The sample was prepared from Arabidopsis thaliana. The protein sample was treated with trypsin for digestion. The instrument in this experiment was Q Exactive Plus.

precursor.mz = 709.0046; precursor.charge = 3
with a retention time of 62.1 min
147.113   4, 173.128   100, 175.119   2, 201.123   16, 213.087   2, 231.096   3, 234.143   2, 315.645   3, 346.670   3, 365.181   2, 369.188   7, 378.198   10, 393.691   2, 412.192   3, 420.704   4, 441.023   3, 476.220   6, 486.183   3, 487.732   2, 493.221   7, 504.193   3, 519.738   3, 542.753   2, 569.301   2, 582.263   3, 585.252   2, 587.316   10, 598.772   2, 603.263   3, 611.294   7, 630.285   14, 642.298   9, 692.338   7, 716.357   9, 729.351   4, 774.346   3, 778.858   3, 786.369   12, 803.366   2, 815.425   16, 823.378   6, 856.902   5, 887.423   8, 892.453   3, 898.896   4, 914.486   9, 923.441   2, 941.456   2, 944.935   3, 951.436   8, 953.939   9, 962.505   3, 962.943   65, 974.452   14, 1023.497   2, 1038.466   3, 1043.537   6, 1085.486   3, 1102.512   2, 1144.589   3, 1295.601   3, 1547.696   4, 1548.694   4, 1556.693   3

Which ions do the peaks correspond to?
147.113 y1; 234.143 y2; 378.198 y4; 493.221 y5; 630.285 y6; 315.645 y6^2; 729.351 y7; 365.181 y7^2; 786.369 y8; 393.691 y8^2; 887.423 y9; 974.452 y10; 487.732 y10^2; 1102.512 y11; 1556.693 y15; 778.858 y15^2; 856.902 y16^2; 962.943 y18^2; 642.298 y18^3; 201.123 b2; 569.301 b5; 892.453 b8; 1023.497 b9; 1085.486 y11-NH3; 542.753 y11-H2O^2; 953.939 y18-H2O^2; 173.128 a2; 213.087 internal PD; 369.188 internal PDR; 692.338 internal PDRPPE

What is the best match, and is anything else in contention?
SLPDRPPEMQSTGVHDGSSK (near certain, 99%)